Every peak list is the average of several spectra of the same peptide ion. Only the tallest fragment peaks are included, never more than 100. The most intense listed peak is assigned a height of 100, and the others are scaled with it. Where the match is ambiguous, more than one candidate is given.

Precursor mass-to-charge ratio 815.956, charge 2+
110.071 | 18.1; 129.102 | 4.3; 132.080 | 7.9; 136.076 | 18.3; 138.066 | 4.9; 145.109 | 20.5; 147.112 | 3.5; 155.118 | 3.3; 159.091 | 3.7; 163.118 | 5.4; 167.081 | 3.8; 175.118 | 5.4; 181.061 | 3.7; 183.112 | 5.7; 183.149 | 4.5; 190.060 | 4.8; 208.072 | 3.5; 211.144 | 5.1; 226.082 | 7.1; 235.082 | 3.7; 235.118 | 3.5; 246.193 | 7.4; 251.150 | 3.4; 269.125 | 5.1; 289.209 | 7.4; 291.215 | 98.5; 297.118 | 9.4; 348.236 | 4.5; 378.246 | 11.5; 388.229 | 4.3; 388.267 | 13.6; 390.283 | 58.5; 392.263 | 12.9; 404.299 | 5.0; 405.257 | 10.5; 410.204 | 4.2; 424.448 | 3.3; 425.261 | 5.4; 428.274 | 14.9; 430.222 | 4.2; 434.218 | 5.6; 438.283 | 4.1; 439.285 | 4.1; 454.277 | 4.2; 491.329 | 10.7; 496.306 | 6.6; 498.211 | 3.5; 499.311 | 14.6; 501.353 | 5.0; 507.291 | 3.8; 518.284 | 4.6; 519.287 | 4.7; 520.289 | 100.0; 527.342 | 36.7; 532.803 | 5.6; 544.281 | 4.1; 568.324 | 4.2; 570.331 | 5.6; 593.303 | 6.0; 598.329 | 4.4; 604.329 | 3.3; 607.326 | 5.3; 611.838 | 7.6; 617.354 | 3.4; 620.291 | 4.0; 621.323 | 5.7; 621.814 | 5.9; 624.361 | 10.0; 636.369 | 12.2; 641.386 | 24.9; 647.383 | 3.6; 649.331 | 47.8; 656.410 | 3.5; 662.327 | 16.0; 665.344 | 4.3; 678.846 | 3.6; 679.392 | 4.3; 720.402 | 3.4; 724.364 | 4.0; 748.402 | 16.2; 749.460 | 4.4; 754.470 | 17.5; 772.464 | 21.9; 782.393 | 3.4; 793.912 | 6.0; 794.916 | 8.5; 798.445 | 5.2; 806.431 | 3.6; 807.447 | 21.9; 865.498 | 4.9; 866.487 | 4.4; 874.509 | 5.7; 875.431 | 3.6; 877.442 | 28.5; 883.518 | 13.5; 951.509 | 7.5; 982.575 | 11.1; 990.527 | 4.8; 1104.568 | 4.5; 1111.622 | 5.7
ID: (itraq4)-LFDEVELNHVK(itraq4) [high, 99%]
Chemical formula: C69[13C]6H119N17[15N]2O21
Calculated mass: 1629.8970 Da
Share of listed intensity explained: 56%
Bonds covered: 9 of 10
Residues whose order the peaks leave open: L1-F2
Assignments:
- b3+, 520.29
- y1+, 291.22
- y2+, 390.28
- b4+, 649.33
- y3+, 527.34
- b6+, 877.44
- y4+, 641.39
- prec-NH3++, 807.45
- cleaved tag, 145.11
- H immonium, 110.07
- y5+, 754.47
- b5+, 748.40
- y6+, 883.52
- y7+, 982.58
- b2+, 405.26
- y4-NH3+, 624.36
- b9++ isotope, 621.81
- b9++, 621.32
- y8+, 1111.62
- y6-H2O+, 865.50
- b7+, 990.53
- b8+, 1104.57
- y6-NH3+, 866.49
- y10-NH3++, 678.85
- a5+, 720.40

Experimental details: The biological material was derived from Plasmodium falciparum. Peptide fragmentation: HCD.